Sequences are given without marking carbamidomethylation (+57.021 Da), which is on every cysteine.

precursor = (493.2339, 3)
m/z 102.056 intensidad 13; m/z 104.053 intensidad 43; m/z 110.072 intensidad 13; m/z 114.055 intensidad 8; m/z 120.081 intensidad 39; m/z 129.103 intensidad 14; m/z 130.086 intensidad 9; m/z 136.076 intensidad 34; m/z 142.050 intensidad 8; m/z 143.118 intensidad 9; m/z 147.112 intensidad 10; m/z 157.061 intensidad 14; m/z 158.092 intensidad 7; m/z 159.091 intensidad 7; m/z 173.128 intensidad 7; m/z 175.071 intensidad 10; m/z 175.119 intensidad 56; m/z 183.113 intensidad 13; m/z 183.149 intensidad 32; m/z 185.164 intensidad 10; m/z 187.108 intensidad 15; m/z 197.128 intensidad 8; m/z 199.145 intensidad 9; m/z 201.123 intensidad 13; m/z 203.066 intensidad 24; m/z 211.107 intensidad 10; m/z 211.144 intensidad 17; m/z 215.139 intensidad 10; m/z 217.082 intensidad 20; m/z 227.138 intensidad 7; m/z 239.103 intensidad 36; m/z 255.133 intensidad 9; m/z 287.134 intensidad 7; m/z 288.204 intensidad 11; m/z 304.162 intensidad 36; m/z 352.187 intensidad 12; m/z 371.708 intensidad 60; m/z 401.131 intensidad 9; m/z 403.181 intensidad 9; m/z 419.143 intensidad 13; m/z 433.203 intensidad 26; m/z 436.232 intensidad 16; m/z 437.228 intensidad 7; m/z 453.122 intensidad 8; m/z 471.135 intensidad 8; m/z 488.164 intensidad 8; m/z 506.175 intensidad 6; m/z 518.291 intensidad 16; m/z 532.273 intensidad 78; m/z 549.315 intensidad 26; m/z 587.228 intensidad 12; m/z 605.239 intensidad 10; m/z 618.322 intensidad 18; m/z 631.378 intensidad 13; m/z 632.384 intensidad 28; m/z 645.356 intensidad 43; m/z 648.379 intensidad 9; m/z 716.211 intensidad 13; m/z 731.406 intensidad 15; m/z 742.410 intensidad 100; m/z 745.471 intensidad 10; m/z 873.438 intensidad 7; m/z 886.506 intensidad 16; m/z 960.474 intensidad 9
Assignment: SDTDVSMPLVEER, near certain
Calculated mass: 1476.6766 Da; Mass error: +2.2 ppm; Precursor neutral mass: 1476.680 Da; Order not fixed by the main ion series: S1-D2, T3-D4
Identified fragments: 102.06: Imm-E | 104.05: Imm-M | 158.09: y1-NH3 | 175.07: a2 | 175.12: y1 | 183.15: internal PL-CO | 187.11: internal VS | 203.07: b2 | 211.14: internal PL | 217.08: internal DT | 287.13: y2-NH3 | 304.16: y2 | 371.71: y6++ | 401.13: b4-H2O | 403.18: internal TDVS | 419.14: b4 | 433.20: y3 | 437.23: y7++ | 532.27: y4 | 587.23: b6-H2O | 605.24: b6 | 645.36: y5 | 742.41: y6 | 960.47: y8

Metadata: Sample: Homo sapiens. The sample: material: colorectal tissue, microdissected cells (FFPE); clinical group: cancer. Digestion was done with trypsin. Fragmentation | HCD.